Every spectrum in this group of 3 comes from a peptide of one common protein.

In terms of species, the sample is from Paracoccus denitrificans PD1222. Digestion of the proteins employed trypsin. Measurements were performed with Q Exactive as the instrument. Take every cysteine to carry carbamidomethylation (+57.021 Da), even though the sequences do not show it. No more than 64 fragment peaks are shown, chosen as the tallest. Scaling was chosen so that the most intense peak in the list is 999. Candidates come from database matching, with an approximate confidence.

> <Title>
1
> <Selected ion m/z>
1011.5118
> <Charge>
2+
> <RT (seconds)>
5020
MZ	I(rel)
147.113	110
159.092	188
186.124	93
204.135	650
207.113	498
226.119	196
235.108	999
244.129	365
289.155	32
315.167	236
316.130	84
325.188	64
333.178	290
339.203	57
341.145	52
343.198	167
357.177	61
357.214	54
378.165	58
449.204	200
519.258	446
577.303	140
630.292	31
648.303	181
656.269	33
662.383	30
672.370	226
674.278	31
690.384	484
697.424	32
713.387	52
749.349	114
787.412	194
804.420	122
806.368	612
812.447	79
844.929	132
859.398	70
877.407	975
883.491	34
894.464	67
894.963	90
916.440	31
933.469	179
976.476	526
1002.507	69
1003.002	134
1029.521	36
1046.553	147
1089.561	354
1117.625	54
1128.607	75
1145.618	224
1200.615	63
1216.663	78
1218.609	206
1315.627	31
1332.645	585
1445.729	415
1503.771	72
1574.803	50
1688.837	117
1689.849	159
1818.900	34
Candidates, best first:
1) AYVDKLNELVAGTEWEGK - 0.99
Ions assigned: 147.113 y1, 204.135 y2, 333.178 y3, 519.258 y4, 648.303 y5, 749.349 y6, 806.368 y7, 877.407 y8, 976.476 y9, 1089.561 y10, 1218.609 y11, 1332.645 y12, 1445.729 y13, 787.412 y14^2, 844.929 y15^2, 894.464 y16^2, 235.108 b2, 449.204 b4, 577.303 b5, 690.384 b6, 804.420 b7, 933.469 b8, 1046.553 b9, 1145.618 b10, 1216.663 b11, 1503.771 b14, 1689.849 b15, 1818.900 b16, 186.124 y2-H2O, 315.167 y3-H2O, 630.292 y5-H2O, 859.398 y8-H2O, 1315.627 y12-NH3, 672.370 b6-H2O, 916.440 b8-NH3, 1029.521 b9-NH3, 207.113 a2, 662.383 a6, 1117.625 a10, 1002.507 prec-H2O^2, 1003.002 prec-NH3^2, 244.129 int DK, 316.130 int EW, 343.198 int VDK, 357.177 int LNE, 357.214 int DKL, 378.165 int YVD, 159.092 immonium W, 894.963 y16^2 iso1

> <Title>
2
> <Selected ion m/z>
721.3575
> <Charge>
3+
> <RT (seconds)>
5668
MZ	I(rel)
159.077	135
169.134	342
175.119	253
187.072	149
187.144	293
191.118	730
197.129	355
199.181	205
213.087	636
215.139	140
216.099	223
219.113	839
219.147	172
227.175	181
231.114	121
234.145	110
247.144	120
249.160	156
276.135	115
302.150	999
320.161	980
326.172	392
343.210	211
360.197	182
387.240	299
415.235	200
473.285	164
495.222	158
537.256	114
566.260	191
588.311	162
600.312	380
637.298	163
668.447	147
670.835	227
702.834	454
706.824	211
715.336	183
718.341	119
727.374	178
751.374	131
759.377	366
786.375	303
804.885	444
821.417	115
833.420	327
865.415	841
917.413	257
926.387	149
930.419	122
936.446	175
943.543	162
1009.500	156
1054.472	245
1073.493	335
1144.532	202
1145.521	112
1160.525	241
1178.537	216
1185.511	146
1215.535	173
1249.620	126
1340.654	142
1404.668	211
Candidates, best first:
1) AFTLPDLPYAHDALAAGGM[+15.9949]SK - 0.99
Ions assigned: 234.145 y2, 495.222 y5, 566.260 y6, 637.298 y7, 821.417 y9, 936.446 y10, 537.256 y11^2, 1144.532 y12, 1404.668 y14, 702.834 y14^2, 759.377 y15^2, 865.415 y17^2, 219.113 b2, 320.161 b3, 1340.654 y14-CH4SO, 670.835 y14-CH4SO^2, 727.374 y15-CH4SO^2, 833.420 y17-CH4SO^2, 302.150 b3-H2O, 415.235 b4-H2O, 191.118 a2, 159.077 int DA-CO, 187.072 int DA, 187.144 int TL-CO, 197.129 int TL-H2O, 213.087 int PD, 215.139 int TL, 326.172 int LPD

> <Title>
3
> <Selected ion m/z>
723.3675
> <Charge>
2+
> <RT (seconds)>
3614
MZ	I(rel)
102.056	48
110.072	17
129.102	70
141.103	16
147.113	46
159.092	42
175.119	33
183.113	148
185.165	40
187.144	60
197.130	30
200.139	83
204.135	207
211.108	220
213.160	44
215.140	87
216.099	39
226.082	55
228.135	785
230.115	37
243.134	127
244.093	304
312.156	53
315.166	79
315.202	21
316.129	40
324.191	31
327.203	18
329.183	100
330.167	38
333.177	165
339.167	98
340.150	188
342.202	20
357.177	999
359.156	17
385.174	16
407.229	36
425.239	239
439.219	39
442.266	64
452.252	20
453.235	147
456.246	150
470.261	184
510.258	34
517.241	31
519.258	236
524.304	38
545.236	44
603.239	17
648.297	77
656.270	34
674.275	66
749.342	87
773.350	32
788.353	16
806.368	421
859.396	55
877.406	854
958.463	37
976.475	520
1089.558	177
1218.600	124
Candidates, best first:
1) LNELVAGTEWEGK - 0.99
Ions assigned: 147.113 y1, 204.135 y2, 333.177 y3, 519.258 y4, 648.297 y5, 749.342 y6, 806.368 y7, 877.406 y8, 976.475 y9, 1089.558 y10, 1218.600 y11, 228.135 b2, 357.177 b3, 470.261 b4, 129.102 y1-H2O, 315.166 y3-H2O, 788.353 y7-H2O, 859.396 y8-H2O, 958.463 y9-H2O, 211.108 b2-NH3, 339.167 b3-H2O, 340.150 b3-NH3, 452.252 b4-H2O, 453.235 b4-NH3, 200.139 a2, 329.183 a3, 442.266 a4, 185.165 int LV-CO, 213.160 int LV, 215.140 int EL-CO, 216.099 int NE-CO, 226.082 int NE-H2O, 230.115 int AGT, 243.134 int EL, 244.093 int NE, 316.129 int EW, 324.191 int ELV-H2O, 342.202 int ELV, 359.156 int AGTE, 456.246 int NELV, 102.056 immonium E, 159.092 immonium W

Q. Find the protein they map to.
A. Superoxide dismutase (Pden_0518, A1AZD6).

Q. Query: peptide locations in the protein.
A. AFTLPDLPYAHDALAAGGMSK (2-22), AYVDKLNELVAGTEWEGK (35-52), LNELVAGTEWEGK (40-52).

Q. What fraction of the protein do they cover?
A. Together they cover 39 out of 199 residues (20%).